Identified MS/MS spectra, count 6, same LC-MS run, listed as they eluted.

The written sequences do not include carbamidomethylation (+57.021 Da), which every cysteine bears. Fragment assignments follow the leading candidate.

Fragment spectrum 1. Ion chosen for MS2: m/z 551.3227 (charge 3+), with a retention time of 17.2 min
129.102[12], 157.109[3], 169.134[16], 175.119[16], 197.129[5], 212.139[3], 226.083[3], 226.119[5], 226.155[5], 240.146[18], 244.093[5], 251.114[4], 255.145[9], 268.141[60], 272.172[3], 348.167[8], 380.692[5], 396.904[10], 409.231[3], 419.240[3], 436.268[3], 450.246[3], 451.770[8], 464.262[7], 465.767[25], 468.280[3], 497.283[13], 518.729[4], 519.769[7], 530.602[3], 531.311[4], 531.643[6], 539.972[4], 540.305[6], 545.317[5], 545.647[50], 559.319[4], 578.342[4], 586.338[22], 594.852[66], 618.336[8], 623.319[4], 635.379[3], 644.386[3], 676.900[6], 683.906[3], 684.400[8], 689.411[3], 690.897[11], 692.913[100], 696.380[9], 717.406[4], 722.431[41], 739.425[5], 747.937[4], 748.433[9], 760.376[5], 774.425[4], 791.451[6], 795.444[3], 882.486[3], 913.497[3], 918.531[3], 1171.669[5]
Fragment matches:
- y(1)-H2O, 157.11
- internal PV-CO, 169.13
- y(1), 175.12
- internal PV, 197.13
- internal PQ, 226.12
- internal PK, 226.16
- a(2), 240.15
- b(2)-NH3, 251.11
- y(2)-NH3, 255.15
- b(2), 268.14
- y(2), 272.17
- b(3)-NH3, 348.17
- a(4), 436.27
- b(4), 464.26
- b(9)++, 465.77
- y(8)++, 468.28
- y(4), 497.28
- p-H2O+++, 545.32
- p-NH3+++, 545.65
- b(11)++, 578.34
- y(11)-NH3++, 586.34
- y(11)++, 594.85
- b(6), 618.34
- y(12)++, 644.39
- y(13)-NH3++, 684.40
- a(7), 689.41
- b(13)++, 690.90
- y(13)++, 692.91
- b(7), 717.41
- y(6), 722.43
- b(14)++, 739.43
- b(8), 774.43
- b(9)-NH3, 913.50
- y(8)-NH3, 918.53
- y(11)-NH3, 1171.67
Suggested sequence: [Gln->pyro-Glu]-QRPVPGVGRPKPQPR
Match confidence: 99%
Next best: none in contention
Formula: C73H122N26O18 | Intensity explained: 79% | From protein: Unconventional myosin-If (MYO1F, O00160) | Position in protein: 1026-1040 | Order taken from the database: Q1-R2, P5-G6, P10-K11, P12-Q13

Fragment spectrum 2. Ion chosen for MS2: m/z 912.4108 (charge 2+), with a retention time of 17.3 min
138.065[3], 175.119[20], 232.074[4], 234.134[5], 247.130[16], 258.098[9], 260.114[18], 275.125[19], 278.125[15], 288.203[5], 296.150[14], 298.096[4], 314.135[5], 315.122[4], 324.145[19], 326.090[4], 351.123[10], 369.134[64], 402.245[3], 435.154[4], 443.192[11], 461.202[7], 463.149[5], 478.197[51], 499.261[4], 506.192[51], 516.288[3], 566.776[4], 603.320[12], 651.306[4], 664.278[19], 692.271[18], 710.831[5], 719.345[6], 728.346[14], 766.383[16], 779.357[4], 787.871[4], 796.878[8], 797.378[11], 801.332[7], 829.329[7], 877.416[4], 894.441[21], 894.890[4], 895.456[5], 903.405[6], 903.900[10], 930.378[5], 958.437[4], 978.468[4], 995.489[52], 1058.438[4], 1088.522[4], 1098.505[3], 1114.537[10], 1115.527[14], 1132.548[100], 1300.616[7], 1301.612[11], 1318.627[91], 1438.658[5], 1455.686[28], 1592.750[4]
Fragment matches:
- y(1), 175.12
- b(2), 232.07
- internal HH-CO, 247.13
- internal HH, 275.13
- y(2), 288.20
- internal HW-CO, 296.15
- internal CH, 298.10
- internal HW, 324.15
- b(3)-H2O, 351.12
- b(3), 369.13
- y(3), 402.25
- internal CHH, 435.15
- internal HHW, 461.20
- a(4), 478.20
- y(4)-NH3, 499.26
- b(4), 506.19
- y(4), 516.29
- y(9)++, 566.78
- y(5), 603.32
- y(10)-NH3++, 651.31
- a(5), 664.28
- b(5), 692.27
- y(11)-H2O++, 719.35
- y(11)++, 728.35
- y(6), 766.38
- y(12)-H2O++, 787.87
- y(12)++, 796.88
- y(12)++ M+1, 797.38
- a(6), 801.33
- b(6), 829.33
- y(7)-NH3, 877.42
- y(7), 894.44
- p-H2O++, 903.41
- p-NH3++, 903.90
- b(7), 930.38
- y(8)-NH3, 978.47
- y(8), 995.49
- b(8), 1058.44
- y(9)-H2O, 1114.54
- y(9)-NH3, 1115.53
- y(9), 1132.55
- y(10)-H2O, 1300.62
- y(10)-NH3, 1301.61
- y(10), 1318.63
- y(11)-NH3, 1438.66
- y(11), 1455.69
- y(12), 1592.75
Suggested sequence: ACHHWHTQYSNNIR
Match confidence: 99%
Next best: none in contention
Formula: C78H110N28O22S | Intensity explained: 88% | From protein: Ubiquitin-like modifier-activating enzyme 1 (UBA1, P22314) | Position in protein: 710-723 | Order taken from the database: A1-C2

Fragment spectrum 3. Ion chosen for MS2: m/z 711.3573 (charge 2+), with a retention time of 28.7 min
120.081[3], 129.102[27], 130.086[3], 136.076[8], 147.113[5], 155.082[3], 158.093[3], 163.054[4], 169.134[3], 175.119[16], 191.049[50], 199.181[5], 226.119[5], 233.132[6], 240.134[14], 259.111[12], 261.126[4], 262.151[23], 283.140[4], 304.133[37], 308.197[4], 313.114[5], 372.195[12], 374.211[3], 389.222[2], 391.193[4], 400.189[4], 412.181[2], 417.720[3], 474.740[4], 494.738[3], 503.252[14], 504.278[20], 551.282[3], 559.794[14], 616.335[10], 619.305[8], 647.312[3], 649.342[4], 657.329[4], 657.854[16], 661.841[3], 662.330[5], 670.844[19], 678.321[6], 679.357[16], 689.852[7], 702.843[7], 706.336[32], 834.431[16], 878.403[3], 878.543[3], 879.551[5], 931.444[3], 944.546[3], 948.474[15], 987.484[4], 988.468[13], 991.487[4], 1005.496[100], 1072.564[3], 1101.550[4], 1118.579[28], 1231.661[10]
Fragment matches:
- y(1)-NH3, 158.09
- a(1), 163.05
- y(1), 175.12
- b(1), 191.05
- b(2)-CH4SO, 240.13
- y(2), 262.15
- b(2), 304.13
- a(3), 389.22
- y(3), 391.19
- y(7)++, 417.72
- y(8)++, 474.74
- y(9)-NH3++, 494.74
- y(9)++, 503.25
- y(4), 504.28
- y(10)-NH3++, 551.28
- y(10)++, 559.79
- y(11)++, 616.34
- y(5), 619.31
- p-CH4SO++, 679.36
- p-NH3++, 702.84
- y(6), 706.34
- y(7), 834.43
- y(8)-NH3, 931.44
- y(8), 948.47
- y(9)-H2O, 987.48
- y(9)-NH3, 988.47
- y(9), 1005.50
- y(10)-NH3, 1101.55
- y(10), 1118.58
- y(11), 1231.66
Suggested sequence: [Carbamyl]-M[Oxidation]LIGNKSDLESR
Match confidence: 99%
Next best: none in contention
Formula: C57H100N18O22S | Intensity explained: 70% | Order taken from the database: none

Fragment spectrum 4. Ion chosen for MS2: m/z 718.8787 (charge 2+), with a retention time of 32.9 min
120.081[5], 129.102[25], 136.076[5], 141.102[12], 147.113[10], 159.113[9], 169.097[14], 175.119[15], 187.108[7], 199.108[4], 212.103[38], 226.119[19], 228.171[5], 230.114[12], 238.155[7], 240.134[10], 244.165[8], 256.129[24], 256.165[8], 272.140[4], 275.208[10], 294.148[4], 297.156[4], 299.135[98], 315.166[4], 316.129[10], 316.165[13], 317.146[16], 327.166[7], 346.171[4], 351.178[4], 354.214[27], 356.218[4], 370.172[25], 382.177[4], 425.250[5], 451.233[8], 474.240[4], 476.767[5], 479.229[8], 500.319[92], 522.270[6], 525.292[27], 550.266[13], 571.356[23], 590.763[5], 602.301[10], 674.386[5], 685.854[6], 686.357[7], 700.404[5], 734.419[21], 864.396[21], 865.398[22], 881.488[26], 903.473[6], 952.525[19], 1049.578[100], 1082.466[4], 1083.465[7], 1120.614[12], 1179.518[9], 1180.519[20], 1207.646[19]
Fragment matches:
- imm(F), 120.08
- y(1)-H2O, 129.10
- imm(Y), 136.08
- internal AP-CO, 141.10
- y(1), 147.11
- internal VS-CO, 159.11
- internal AP, 169.10
- internal VS, 187.11
- b(2)-H2O, 212.10
- internal PQ, 226.12
- b(2), 230.11
- internal APA, 240.13
- internal SAP, 256.13
- y(2), 275.21
- internal APQ, 297.16
- b(3)-H2O, 299.14
- internal PAF, 316.17
- b(3), 317.15
- internal SAPA, 327.17
- internal PQK, 354.21
- b(4)-H2O, 370.17
- internal AFY, 382.18
- internal APQK, 425.25
- y(8)++, 476.77
- internal PAFY, 479.23
- y(4), 500.32
- y(9)++, 525.29
- internal PAFYA, 550.27
- y(5), 571.36
- y(6), 734.42
- y(7), 881.49
- y(8), 952.53
- y(9), 1049.58
- y(10), 1120.61
- y(11), 1207.65
Suggested sequence: [Carbamyl]-SVSAPAFYAPQKK
Match confidence: 99%
Next best: none in contention
Formula: C66H101N17O19 | Intensity explained: 77% | From protein: Zyxin (ZYX, Q15942) | Position in protein: 13-25 | Order taken from the database: S1-V2, P10-Q11

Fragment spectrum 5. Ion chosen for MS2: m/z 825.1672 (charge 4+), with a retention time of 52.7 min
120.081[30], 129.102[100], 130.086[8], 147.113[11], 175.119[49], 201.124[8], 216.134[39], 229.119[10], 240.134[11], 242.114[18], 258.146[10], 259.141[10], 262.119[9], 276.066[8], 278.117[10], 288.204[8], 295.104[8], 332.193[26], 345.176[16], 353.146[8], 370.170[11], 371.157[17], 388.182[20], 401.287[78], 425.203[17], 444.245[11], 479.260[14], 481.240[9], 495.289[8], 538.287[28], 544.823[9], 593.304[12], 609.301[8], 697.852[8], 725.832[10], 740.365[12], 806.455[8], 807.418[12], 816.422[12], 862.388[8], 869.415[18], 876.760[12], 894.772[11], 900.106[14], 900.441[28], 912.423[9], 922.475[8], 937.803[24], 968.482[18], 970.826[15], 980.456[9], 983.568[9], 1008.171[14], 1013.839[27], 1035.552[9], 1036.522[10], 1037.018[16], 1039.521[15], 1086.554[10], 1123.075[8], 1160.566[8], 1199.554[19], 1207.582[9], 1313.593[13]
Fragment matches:
- imm(F), 120.08
- y(1)-H2O, 129.10
- y(1)-NH3, 130.09
- y(1), 147.11
- y(4)++, 240.13
- b(2)-NH3, 242.11
- y(2)-NH3, 258.15
- b(2), 259.14
- y(3), 332.19
- b(3)-H2O, 370.17
- b(3)-NH3, 371.16
- b(3), 388.18
- y(4), 479.26
- y(5), 593.30
- y(12)++, 725.83
- y(6), 740.37
- y(14)++, 862.39
- y(7), 869.42
- y(23)+++, 900.11
- y(23)+++ M+1, 900.44
- y(24)+++, 937.80
- y(8), 968.48
- y(25)+++, 970.83
- y(16)++, 980.46
- y(26)+++, 1013.84
- y(9), 1039.52
- y(10), 1199.55
- y(20)++, 1207.58
- y(11), 1313.59
Suggested sequence: [Carbamyl]-SKEVLAGRPLFPHVLCHNCAVEFNFGQK
Match confidence: 99%
Next best: none in contention
Formula: C147H225N43O40S2 | Intensity explained: 52% | From protein: Heterogeneous nuclear ribonucleoprotein U (HNRNPU, Q00839) | Position in protein: 435-462 | Order taken from the database: S1-K2, A6-R8, P9-P12, H13-V14, L15-C16, G26-Q27

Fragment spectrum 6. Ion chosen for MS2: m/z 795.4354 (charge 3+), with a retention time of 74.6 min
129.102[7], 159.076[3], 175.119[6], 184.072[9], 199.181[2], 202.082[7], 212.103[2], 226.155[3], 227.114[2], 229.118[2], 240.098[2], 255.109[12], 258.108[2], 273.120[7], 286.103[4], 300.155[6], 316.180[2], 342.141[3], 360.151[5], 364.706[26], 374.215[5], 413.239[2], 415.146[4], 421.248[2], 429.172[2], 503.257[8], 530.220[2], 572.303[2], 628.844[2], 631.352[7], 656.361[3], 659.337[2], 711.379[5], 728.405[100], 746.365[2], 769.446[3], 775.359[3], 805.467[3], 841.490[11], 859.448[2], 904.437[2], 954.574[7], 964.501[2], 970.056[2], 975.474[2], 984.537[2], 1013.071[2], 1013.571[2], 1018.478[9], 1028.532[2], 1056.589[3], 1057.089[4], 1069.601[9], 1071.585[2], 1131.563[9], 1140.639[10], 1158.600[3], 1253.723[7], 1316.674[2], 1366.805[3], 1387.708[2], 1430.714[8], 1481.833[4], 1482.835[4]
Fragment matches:
- internal SA, 159.08
- y(1), 175.12
- b(2)-H2O, 184.07
- b(2), 202.08
- internal PK, 226.16
- internal DI, 229.12
- internal EQ-H2O, 240.10
- b(3)-H2O, 255.11
- internal EQ, 258.11
- b(3), 273.12
- internal LAD, 300.16
- y(5)++, 316.18
- b(4)-H2O, 342.14
- b(4), 360.15
- y(6)++, 364.71
- y(3), 374.22
- internal DILA, 413.24
- y(7)++, 421.25
- b(5)-H2O, 429.17
- y(4), 503.26
- b(6)-H2O, 530.22
- y(5), 631.35
- y(6)-NH3, 711.38
- y(6), 728.41
- b(8), 775.36
- y(14)++, 805.47
- y(7), 841.49
- y(8), 954.57
- y(18)++, 1013.07
- y(18)++ M+1, 1013.57
- b(10), 1018.48
- y(19)++, 1056.59
- y(19)++ M+1, 1057.09
- y(9), 1069.60
- b(11), 1131.56
- y(10), 1140.64
- y(11), 1253.72
- y(12), 1366.81
- b(14), 1430.71
- y(13), 1481.83
- y(13) M+1, 1482.84
Suggested sequence: [Carbamyl]-ASASSTNLKDILADLIPKEQAR
Match confidence: 99%
Next best: none in contention
Formula: C101H174N30O36 | Intensity explained: 85% | From protein: Citrate synthase, mitochondrial (CS, O75390) | Position in protein: 26-47 | Order taken from the database: A1-S2, S5-L8, Q20-A21

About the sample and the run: The sample comes from Homo sapiens. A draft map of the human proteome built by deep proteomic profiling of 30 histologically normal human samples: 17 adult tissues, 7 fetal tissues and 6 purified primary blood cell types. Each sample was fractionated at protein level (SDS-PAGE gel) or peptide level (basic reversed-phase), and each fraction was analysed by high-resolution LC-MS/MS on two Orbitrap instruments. Conditions of this sample: clinical group: histologically normal; time: adult; material: natural killer cells; extract: basic reversed-phase peptide fractionation; method: basic reversed-phase fractionation, LTQ Orbitrap Elite; fraction: 12. Spectra were acquired by HCD fragmentation.